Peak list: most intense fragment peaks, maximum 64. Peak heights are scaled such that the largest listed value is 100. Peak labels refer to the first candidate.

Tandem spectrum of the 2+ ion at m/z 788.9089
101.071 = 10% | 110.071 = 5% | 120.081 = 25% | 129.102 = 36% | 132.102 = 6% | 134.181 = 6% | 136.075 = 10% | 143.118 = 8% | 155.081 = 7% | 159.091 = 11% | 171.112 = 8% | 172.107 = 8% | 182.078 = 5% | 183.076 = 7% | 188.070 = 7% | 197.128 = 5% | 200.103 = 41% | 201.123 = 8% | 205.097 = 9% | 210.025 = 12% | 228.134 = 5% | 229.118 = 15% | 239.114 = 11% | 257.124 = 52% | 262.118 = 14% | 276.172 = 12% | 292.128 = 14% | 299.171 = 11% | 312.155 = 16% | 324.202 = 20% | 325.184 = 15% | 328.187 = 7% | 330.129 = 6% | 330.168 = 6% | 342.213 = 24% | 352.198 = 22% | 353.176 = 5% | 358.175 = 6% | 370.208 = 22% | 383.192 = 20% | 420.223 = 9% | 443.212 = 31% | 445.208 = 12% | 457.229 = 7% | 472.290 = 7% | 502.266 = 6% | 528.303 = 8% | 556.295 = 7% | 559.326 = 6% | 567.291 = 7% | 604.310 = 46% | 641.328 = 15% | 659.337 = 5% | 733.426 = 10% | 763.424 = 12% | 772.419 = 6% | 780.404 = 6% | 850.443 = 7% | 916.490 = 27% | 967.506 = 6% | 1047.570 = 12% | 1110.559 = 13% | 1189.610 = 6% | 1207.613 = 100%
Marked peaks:
205.097,y1
292.128,y2
420.223,y3
567.291,y4
850.443,y7
1110.559,y9
1207.613,y10
604.310,y10++
200.103,b2
257.124,b3
370.208,b4
1189.610,y10-H2O
183.076,b2-NH3
239.114,b3-H2O
352.198,b4-H2O
101.071,a1
172.107,a2
342.213,a4
780.404,precursor-NH3++
143.118,internal-GL-CO
171.112,internal-GL
197.128,internal-PV
276.172,internal-FK
358.175,internal-PPY
445.208,internal-PPYS
472.290,internal-PVFK
559.326,internal-PVFKS
641.328,internal-PPYSPV
120.081,Imm-F
136.075,Imm-Y
159.091,Imm-W
First choice: QAGLPPYSPVFKSW
Assignment confidence: 99%
Chemical formula: C77H109N17O19; Theoretical neutral mass: 1575.8086 Da; Error: -3.4 ppm; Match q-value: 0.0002; Precursor neutral mass: 1575.803 Da; Stretches of unproven order: Q1-A2, P6-Y7, S8-V10

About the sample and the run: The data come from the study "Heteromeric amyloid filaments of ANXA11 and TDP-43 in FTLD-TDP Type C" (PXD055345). The sample was taken from Homo sapiens. Recorded for this sample: material: prefrontal cortex, sarkosyl-insoluble filament extract; clinical group: FTLD-TDP type C; extract: sarkosyl-insoluble, chymotrypsin digest; fraction: 2. Digest: chymotrypsin. MS2 spectra: HCD, acquired on Q Exactive Plus.